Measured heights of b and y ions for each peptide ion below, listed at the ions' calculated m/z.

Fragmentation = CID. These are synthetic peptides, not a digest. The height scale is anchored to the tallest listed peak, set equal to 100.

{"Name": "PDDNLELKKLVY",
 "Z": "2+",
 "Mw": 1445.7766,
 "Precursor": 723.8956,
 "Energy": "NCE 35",
 "mz": [213.087, 281.150, 328.114, 382.257, 394.234, 442.157, 446.779, 503.321, 522.329, 527.282, 555.241, 560.342, 583.824, 617.856, 633.359, 650.424, 675.369, 684.284, 763.508, 797.368, 892.550, 925.463, 1005.634, 1053.557, 1119.677, 1166.642, 1234.704, 1265.710, 1349.731],
 "RelativeIntensity": [1, 2, 6, 1, 1, 3, 1, 1, 5, 9, 5, 5, 17, 17, 100, 5, 4, 5, 5, 4, 5, 4, 1, 6, 2, 4, 1, 1, 1],
 "ann": ["b2", "y2", "b3", "y6++", "y3", "b4", "y7++", "y8++", "y4", "b9++", "b5", "y9++", "b10++", "y10++", "b11++", "y5", "y11++", "b6", "y6", "b7", "y7", "b8", "y8", "b9", "y9", "b10", "y10", "b11", "y11"]}

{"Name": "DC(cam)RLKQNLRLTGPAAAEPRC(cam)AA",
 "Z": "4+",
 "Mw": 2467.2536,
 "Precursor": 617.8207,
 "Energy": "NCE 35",
 "mz": [225.120, 273.129, 276.065, 287.642, 305.820, 321.123, 337.176, 343.515, 352.163, 387.682, 395.549, 401.205, 423.200, 432.166, 433.243, 458.227, 477.224, 507.245, 514.769, 518.284, 518.612, 535.756, 541.963, 545.250, 556.626, 565.642, 574.277, 586.280, 589.321, 632.335, 649.362, 664.686, 673.345, 679.706, 699.885, 703.319, 716.720, 720.872, 728.396, 774.356, 776.922, 777.414, 785.083, 793.743, 801.404, 812.441, 834.436, 845.393, 847.960, 883.478, 898.465, 915.447, 916.431, 947.999, 962.513, 996.526, 1019.055, 1028.531, 1070.505, 1074.576, 1097.105, 1284.636],
 "RelativeIntensity": [1, 1, 1, 10, 1, 1, 1, 1, 1, 3, 1, 1, 1, 1, 1, 1, 1, 1, 1, 8, 8, 1, 29, 2, 5, 26, 100, 1, 53, 61, 1, 1, 1, 1, 1, 20, 2, 1, 4, 14, 1, 1, 1, 24, 1, 36, 3, 5, 61, 35, 1, 1, 2, 15, 1, 1, 1, 1, 1, 1, 1, 1],
 "ann": ["b5+++", "b4++", "b2", "y5++", "b7+++", "y3", "b5++", "b8+++", "y6++", "y7++", "b9+++", "b6++", "y8++", "b3", "b10+++", "b7++", "y4", "y10++", "b8++", "b13+++", "y15+++", "y11++", "b14+++", "b4", "y16+++", "b15+++", "y5", "y12++", "b16+++", "b17+++", "b10++", "b18+++", "b5", "y19+++", "b11++", "y6", "b19+++", "y14++", "b12++", "y7", "b13++", "y15++", "y21+++", "b21+++", "b6", "b14++", "y16++", "y8", "b15++", "b16++", "y17++", "b7", "y9", "b17++", "y18++", "b18++", "y19++", "b8", "y11", "b19++", "y20++", "y13"]}

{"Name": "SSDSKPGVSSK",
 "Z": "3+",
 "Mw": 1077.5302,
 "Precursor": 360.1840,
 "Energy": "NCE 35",
 "mz": [147.113, 161.092, 175.071, 234.145, 239.137, 253.116, 287.663, 290.098, 321.177, 351.711, 377.130, 395.227, 420.245, 423.204, 452.740, 466.720, 477.267, 496.256, 505.225, 574.320, 602.278, 659.299, 702.414, 758.368, 845.400],
 "RelativeIntensity": [11, 1, 23, 1, 1, 1, 5, 2, 3, 6, 1, 29, 1, 1, 100, 2, 1, 26, 1, 6, 1, 1, 1, 1, 1],
 "ann": ["y1", "y3++", "b2", "y2", "y5++", "b5++", "y6++", "b3", "y3", "y7++", "b4", "y8++", "y4", "b9++", "y9++", "b10++", "y5", "y10++", "b5", "y6", "b6", "b7", "y7", "b8", "b9"]}

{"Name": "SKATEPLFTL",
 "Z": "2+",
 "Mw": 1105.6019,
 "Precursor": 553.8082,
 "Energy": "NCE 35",
 "mz": [216.134, 233.150, 259.134, 287.171, 364.203, 380.218, 388.219, 437.737, 488.261, 493.302, 510.292, 517.262, 590.355, 614.314, 719.397, 727.398, 820.445, 874.467, 891.482, 975.515, 1019.577],
 "RelativeIntensity": [6, 27, 1, 1, 1, 8, 11, 4, 56, 1, 1, 91, 100, 1, 11, 17, 2, 61, 10, 17, 1],
 "ann": ["b2", "y2", "b5++", "b3", "b7++", "y3", "b4", "b8++", "b9++", "y4", "y9++", "b5", "y5", "b6", "y6", "b7", "y7", "b8", "y8", "b9", "y9"]}

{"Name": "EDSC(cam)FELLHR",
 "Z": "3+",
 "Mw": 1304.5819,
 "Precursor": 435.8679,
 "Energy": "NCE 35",
 "mz": [156.593, 175.119, 213.135, 245.077, 269.677, 312.178, 332.109, 334.198, 407.732, 425.262, 487.747, 492.139, 531.263, 538.346, 588.777, 639.208, 667.389, 768.250, 814.457, 881.335, 994.419],
 "RelativeIntensity": [1, 2, 3, 1, 13, 2, 1, 37, 100, 3, 21, 1, 24, 1, 1, 1, 1, 1, 1, 1, 1],
 "ann": ["y2++", "y1", "y3++", "b2", "y4++", "y2", "b3", "y5++", "y6++", "y3", "y7++", "b4", "y8++", "y4", "y9++", "b5", "y5", "b6", "y6", "b7", "b8"]}

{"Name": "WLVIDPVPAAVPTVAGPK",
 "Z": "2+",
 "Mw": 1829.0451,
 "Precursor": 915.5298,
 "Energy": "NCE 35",
 "mz": [300.171, 301.187, 372.224, 399.239, 420.253, 471.293, 504.298, 512.323, 553.832, 572.340, 602.358, 627.350, 659.872, 669.393, 716.414, 724.403, 765.948, 768.461, 822.490, 823.471, 839.499, 910.536, 991.561, 1007.588, 1062.598, 1106.657, 1161.667, 1203.710, 1258.719, 1318.737, 1359.767, 1431.821, 1458.836, 1529.873, 1530.889, 1586.894, 1643.973],
 "RelativeIntensity": [9, 2, 2, 16, 1, 1, 6, 6, 1, 1, 4, 30, 3, 17, 5, 2, 9, 6, 1, 34, 4, 1, 2, 79, 3, 4, 8, 100, 1, 39, 1, 15, 1, 1, 2, 1, 1],
 "ann": ["b2", "y3", "y4", "b3", "y9++", "y5", "y11++", "b4", "y12++", "y6", "y13++", "b5", "y14++", "y7", "y15++", "b6", "y16++", "y8", "y17++", "b7", "y9", "y10", "b9", "y11", "b10", "y12", "b11", "y13", "b12", "y14", "b13", "y15", "b14", "b15", "y16", "b16", "y17"]}